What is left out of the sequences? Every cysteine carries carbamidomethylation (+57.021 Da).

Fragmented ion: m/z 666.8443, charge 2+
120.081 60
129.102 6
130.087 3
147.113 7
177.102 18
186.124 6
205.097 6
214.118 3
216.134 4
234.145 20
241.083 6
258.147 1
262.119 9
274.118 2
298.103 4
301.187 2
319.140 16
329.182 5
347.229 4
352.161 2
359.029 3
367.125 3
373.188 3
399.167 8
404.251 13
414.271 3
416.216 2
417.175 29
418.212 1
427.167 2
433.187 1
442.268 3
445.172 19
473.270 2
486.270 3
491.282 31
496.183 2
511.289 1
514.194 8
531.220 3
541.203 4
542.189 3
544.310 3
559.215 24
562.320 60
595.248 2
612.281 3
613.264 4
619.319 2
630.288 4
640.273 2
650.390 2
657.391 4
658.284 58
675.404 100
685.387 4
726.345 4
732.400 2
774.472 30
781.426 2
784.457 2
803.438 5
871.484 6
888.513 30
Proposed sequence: (pyro)-QEGFNVLASGLSK
How sure: very high
PTMs: cyclisation to pyroglutamate on the N-terminus; Molecular formula: C59H93N15O20; Calculated monoisotopic mass: 1331.6721 Da; Error: +1.4 ppm; Intensity explained: 88%; Bond coverage: 11 of 12; Species: Sordaria macrospora; Order taken from the database: Q1-E2
Peak labels:
147.113: y1
234.145: y2
347.229: y3
404.251: y4
491.282: y5
562.320: y6
675.404: y7
774.472: y8
888.513: y9
241.083: b2
298.103: b3
445.172: b4
559.215: b5
658.284: b6
129.102: y1-H2O
130.087: y1-NH3
216.134: y2-H2O
473.270: y5-H2O
544.310: y6-H2O
657.391: y7-H2O
871.484: y9-NH3
541.203: b5-H2O
542.189: b5-NH3
640.273: b6-H2O
417.175: a4
531.220: a5
630.288: a6
177.102: GF-CO internal
186.124: NV-CO internal
205.097: GF internal
214.118: NV internal
258.147: SGL internal
262.119: FN internal
319.140: GFN internal
329.182: LASG internal
418.212: GFNV internal
120.081: imm(F)
Likely interfering peptide: DVHPAVLAVGQQMATFALK [z=3] - b3 352.161, b6 619.319, y6 650.390, b7 732.400, y7 781.426, b8 803.438

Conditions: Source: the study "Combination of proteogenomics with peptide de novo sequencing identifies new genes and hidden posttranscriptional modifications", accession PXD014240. Sample origin: Sordaria macrospora. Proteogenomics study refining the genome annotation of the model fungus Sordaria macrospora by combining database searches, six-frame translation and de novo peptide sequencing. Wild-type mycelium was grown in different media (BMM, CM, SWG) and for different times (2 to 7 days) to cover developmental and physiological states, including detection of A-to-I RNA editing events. Conditions of this sample: strain: R19027 (wild type); genotype: wild type; genome: PRJNA391581; material: mycelium; time: 7 days; medium: BMM liquid medium; method: trypsin digestion, pH 8. The protease used was trypsin.